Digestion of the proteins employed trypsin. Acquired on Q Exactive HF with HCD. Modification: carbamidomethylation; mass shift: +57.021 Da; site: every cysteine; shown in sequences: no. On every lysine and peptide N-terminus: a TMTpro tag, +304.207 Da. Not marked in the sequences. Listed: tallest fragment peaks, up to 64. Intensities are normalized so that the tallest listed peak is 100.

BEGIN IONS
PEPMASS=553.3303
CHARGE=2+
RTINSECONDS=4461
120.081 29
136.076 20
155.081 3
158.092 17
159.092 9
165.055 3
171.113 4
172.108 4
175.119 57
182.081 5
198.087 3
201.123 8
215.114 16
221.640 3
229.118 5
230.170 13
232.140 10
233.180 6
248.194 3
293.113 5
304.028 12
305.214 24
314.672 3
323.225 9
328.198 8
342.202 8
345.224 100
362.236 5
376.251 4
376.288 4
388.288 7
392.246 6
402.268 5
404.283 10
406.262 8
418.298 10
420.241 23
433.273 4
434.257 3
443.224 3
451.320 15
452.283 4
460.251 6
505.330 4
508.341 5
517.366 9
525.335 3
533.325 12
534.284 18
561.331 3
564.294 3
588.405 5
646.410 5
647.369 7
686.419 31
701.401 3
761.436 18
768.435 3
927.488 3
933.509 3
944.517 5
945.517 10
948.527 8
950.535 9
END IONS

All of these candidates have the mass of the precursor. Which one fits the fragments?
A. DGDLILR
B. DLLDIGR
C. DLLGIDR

B

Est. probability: 0.98
Identified fragments:
158.092 → y1-17
171.113 → internal-IG
175.119 → y1
201.123 → internal-LD-28
215.114 → y2-17
229.118 → internal-LD
232.140 → y2
305.214 → cleaved tag
328.198 → y3-17
342.202 → internal-LLD
345.224 → y3
392.246 → a1
420.241 → b1
443.224 → y4-17
460.251 → y4
505.330 → a2
533.325 → b2
646.410 → b3
686.419 → y6
761.436 → b4